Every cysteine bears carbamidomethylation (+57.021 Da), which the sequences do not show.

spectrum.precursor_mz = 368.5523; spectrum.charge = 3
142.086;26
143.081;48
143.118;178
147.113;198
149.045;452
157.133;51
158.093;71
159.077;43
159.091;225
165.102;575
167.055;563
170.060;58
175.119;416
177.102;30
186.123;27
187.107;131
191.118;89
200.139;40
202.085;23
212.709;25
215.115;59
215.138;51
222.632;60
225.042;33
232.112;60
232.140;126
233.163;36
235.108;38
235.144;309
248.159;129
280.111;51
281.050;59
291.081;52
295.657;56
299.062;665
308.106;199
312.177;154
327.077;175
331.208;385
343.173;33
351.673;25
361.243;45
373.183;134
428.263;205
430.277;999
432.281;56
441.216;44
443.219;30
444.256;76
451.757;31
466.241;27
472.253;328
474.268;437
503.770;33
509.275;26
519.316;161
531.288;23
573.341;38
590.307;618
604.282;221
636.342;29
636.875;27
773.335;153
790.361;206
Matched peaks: 147.113 -> y1 +K, 248.159 -> y2 +T, 361.243 -> y3 +L, 432.281 -> y4 +A, 519.316 -> y5 +S, 373.183 -> b3 +SRE, 472.253 -> b4 +V, 444.256 -> a4
Call: SREVLSALTK, fairly confident, 90%
Modified residues: none | Molecular formula: C47H86N14O16 | Mass error: +0.4 ppm | Intensity explained: 11% | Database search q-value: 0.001 | Protein match: Dimethylglycine dehydrogenase, mitochondrial (CELE_Y37E3.17, A0A486WWC6) | Residues: 614-623 | Precursor neutral mass: 1102.635 Da | Order taken from the database: S1-E3

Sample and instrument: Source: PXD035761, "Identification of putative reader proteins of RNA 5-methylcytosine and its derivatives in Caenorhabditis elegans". Organism(s): Caenorhabditis elegans. Conditions of this sample: material: whole worm lysate, RNA bait pulldown; time: gravid adult; medium: NGM plates with E. coli HB101. Digestion protease: trypsin. The instrument was Q Exactive. The peak lists were processed by MaxQuant, which moves fragments of known charge to their 1+ m/z.